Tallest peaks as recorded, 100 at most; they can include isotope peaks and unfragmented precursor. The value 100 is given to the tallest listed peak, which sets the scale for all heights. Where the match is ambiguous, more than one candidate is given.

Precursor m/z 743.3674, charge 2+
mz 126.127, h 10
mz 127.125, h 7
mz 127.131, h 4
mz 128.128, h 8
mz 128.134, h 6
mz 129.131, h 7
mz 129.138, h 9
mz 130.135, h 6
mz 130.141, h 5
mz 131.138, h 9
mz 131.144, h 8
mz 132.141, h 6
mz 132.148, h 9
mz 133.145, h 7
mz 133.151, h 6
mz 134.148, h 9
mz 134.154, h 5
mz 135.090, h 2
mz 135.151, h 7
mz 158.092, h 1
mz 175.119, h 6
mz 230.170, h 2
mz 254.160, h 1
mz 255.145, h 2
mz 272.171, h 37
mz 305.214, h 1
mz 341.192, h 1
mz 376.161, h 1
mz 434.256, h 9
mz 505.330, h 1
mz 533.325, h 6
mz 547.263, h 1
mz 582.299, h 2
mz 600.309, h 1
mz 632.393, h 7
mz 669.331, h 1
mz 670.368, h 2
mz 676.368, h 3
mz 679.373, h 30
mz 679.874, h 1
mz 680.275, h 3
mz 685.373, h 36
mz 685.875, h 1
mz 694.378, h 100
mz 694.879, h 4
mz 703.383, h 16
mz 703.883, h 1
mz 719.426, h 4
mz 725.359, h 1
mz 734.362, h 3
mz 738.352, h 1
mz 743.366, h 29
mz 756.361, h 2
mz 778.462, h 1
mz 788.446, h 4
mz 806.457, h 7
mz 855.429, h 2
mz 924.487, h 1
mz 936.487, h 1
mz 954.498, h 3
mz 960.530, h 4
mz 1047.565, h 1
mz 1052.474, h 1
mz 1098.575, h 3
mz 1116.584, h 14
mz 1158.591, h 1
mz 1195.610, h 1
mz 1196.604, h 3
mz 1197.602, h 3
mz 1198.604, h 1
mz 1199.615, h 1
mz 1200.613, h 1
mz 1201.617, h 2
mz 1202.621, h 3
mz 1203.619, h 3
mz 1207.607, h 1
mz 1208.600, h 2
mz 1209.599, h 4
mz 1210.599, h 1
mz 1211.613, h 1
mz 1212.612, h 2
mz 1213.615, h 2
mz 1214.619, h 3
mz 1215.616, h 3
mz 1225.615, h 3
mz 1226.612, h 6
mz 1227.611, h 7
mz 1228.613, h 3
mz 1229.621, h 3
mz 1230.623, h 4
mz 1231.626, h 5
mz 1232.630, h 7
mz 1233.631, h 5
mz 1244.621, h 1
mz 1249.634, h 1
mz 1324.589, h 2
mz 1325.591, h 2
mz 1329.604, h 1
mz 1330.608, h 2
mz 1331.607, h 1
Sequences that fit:
  (tmtpro)-EVVSSPGSS(ph)PR - 0.99
Modifications: a TMTpro tag on the N-terminus and phosphorylation on S9
Calculated mass: 1484.7197 Da
Explained intensity: 66%
Bonds covered: 9 of 10
Protein match: Striated muscle preferentially expressed protein kinase (SPEG, Q15772)
Residues: 2937-2947
Species: Homo sapiens
Peak labels:
126.127: tag reporter
127.125: tag reporter
127.131: tag reporter
128.128: tag reporter
128.134: tag reporter
129.131: tag reporter
129.138: tag reporter
130.135: tag reporter
130.141: tag reporter
131.138: tag reporter
131.144: tag reporter
132.141: tag reporter
132.148: tag reporter
133.145: tag reporter
133.151: tag reporter
134.148: tag reporter
134.154: tag reporter
135.151: tag reporter
158.092: y1-NH3
175.119: y1
254.160: y2-H2O
255.145: y2-NH3
272.171: y2
305.214: cleaved tag
341.192: y3-H3PO4
434.256: b1
505.330: a2
533.325: b2
582.299: y6-H3PO4
632.393: b3
669.331: y7-H3PO4
680.275: y6
694.378: precursor-H3PO4²⁺
694.879: precursor-H3PO4²⁺+i
719.426: b4
734.362: precursor-H2O²⁺
743.366: precursor²⁺
756.361: y8-H3PO4
778.462: a5
788.446: b5-H2O
806.457: b5
855.429: y9-H3PO4
954.498: y10-H3PO4
960.530: b7
1047.565: b8
1052.474: y10
1116.584: b9-H3PO4

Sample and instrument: The sample was prepared from Homo sapiens. The study builds a human iPSC-derived sensory neuron model of paclitaxel-induced axon degeneration and screens kinase inhibitors for neuroprotection, identifying STE20 kinases (MAP4K4, MINK1, TNIK) as targets. This dataset holds the 24 high-pH reversed-phase fractions of one TMTpro 18plex phosphoproteome multiplex, in which the compared conditions are mixed within each run. Experimental condition: run type: fraction series; extract: Fe-NTA phosphopeptide enrichment; fraction: 8. Proteolytic enzyme: trypsin. The instrument was Orbitrap Ascend, and the fragmentation method was HCD.